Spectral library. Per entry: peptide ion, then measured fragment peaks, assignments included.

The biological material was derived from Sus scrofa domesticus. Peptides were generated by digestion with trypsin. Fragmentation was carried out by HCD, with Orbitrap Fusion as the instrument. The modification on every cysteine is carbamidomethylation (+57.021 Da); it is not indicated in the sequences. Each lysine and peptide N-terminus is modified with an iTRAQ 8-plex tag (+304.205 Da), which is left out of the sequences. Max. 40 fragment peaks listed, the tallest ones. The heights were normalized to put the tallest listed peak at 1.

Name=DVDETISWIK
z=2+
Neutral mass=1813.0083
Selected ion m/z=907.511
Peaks
139.087 <0.163>
141.093 <0.380>
143.101 <0.395>
145.111 <0.197>
147.110 <0.421>
157.098 <0.149>
159.091 <0.440> (Imm-W)
159.104 <0.265>
161.111 <0.167>
201.182 <0.695>
203.184 <0.874>
205.121 <0.225>
205.190 <0.360>
219.192 <0.455>
221.194 <0.514>
223.201 <0.175>
305.207 <0.396>
340.188 <0.160>
418.291 <0.234>
420.235 <0.896> (b1)
434.251 <0.493>
451.314 <1.000> (y1)
519.303 <0.193> (b2)
564.399 <0.319> (y2)
581.323 <0.220>
598.349 <0.170>
634.331 <0.505> (b3)
665.850 <0.144>
676.903 <0.202>
763.371 <0.298> (b4)
811.441 <0.160>
813.445 <0.170>
846.406 <0.199> (b5-H2O)
864.423 <0.326> (b5)
977.512 <0.245> (b6)
1002.656 <0.198>
1046.527 <0.276> (b7-H2O)
1064.543 <0.209> (b7)
1095.522 <0.176>
1509.813 <0.199>
END
Confidence in the match: very high, 99%

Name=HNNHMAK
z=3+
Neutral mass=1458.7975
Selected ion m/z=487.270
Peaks
110.071 <1.000> (Imm-H)
139.087 <0.084>
141.094 <0.151>
143.101 <0.177>
145.100 <0.089>
147.110 <0.134>
149.116 <0.064>
153.108 <0.066>
157.097 <0.094>
158.082 <0.077>
159.104 <0.151>
161.111 <0.107>
163.111 <0.082>
173.470 <0.100>
193.109 <0.076>
201.182 <0.240>
203.184 <0.344>
205.190 <0.148>
207.088 <0.071>
219.191 <0.164>
221.194 <0.175>
221.638 <0.087> (b1++)
223.201 <0.124>
252.110 <0.068> (int(NH))
278.659 <0.128> (b2++)
305.207 <0.157>
323.220 <0.088>
335.681 <0.140> (b3++)
373.186 <0.140>
381.699 <0.282>
390.212 <0.417>
395.690 <0.162> (b4-NH3++)
404.211 <0.211> (b4++)
414.271 <0.150> (a1)
442.267 <0.269> (b1)
451.314 <0.241> (y1)
522.350 <0.369> (y2)
556.310 <0.156> (b2)
653.401 <0.132> (y3)
670.354 <0.286> (b3)
END
Confidence in the match: very high, 98%

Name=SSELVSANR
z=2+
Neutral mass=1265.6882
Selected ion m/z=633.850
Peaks
110.071 <0.073>
139.087 <0.062>
141.094 <0.082>
147.110 <0.092>
158.093 <0.075> (y1-NH3)
159.104 <0.068>
175.119 <0.350> (y1)
201.181 <0.144>
203.184 <0.220>
205.190 <0.124>
221.195 <0.081>
253.080 <0.280>
272.136 <0.136> (y2-NH3)
304.114 <0.064>
374.229 <0.088>
392.240 <0.120> (b1)
417.197 <0.081>
430.204 <0.063> (y4-NH3)
447.231 <0.124> (y4)
546.301 <0.112> (y5)
608.315 <0.240> (b3)
624.844 <0.094> (precursor-H2O++)
625.343 <0.099> (precursor-NH3++)
659.385 <0.179> (y6)
721.400 <0.205> (b4)
788.425 <0.075> (y7)
820.469 <0.079> (b5)
846.434 <0.093>
875.459 <0.205> (y8)
944.478 <0.101>
962.490 <1.000>
1046.502 <0.074>
1048.509 <0.064>
1080.547 <0.095>
1102.577 <0.100>
1104.581 <0.072>
1118.578 <0.104>
1120.586 <0.237>
1122.594 <0.157>
1124.599 <0.111>
END
Confidence in the match: very high, 99%

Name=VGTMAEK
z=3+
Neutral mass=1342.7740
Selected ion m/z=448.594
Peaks
129.103 <0.094>
130.086 <0.076>
139.087 <0.112>
141.094 <0.146>
143.102 <0.280>
145.100 <0.172>
145.110 <0.102>
147.110 <0.158>
149.117 <0.100>
153.107 <0.355>
157.097 <0.108>
163.111 <0.070>
173.092 <0.157> (int(AE-CO))
175.090 <0.106>
201.087 <0.092> (int(AE))
201.179 <0.541>
203.184 <0.329>
205.190 <0.226>
219.190 <0.372>
221.194 <0.216>
223.201 <0.145>
258.145 <0.097>
258.674 <0.099>
298.158 <0.086>
300.192 <0.158>
305.208 <0.414> (intact tag)
344.164 <0.090>
376.283 <0.176> (a1)
404.276 <0.849> (b1)
451.314 <0.755> (y1)
461.298 <0.839> (b2)
518.317 <0.277>
534.351 <0.220> (a3)
544.335 <0.873> (b3-H2O)
562.346 <1.000> (b3)
580.357 <0.308> (y2)
651.393 <0.278> (y3)
665.390 <0.095> (a4)
675.377 <0.104> (b4-H2O)
693.387 <0.213> (b4)
END
Confidence in the match: very high, 99%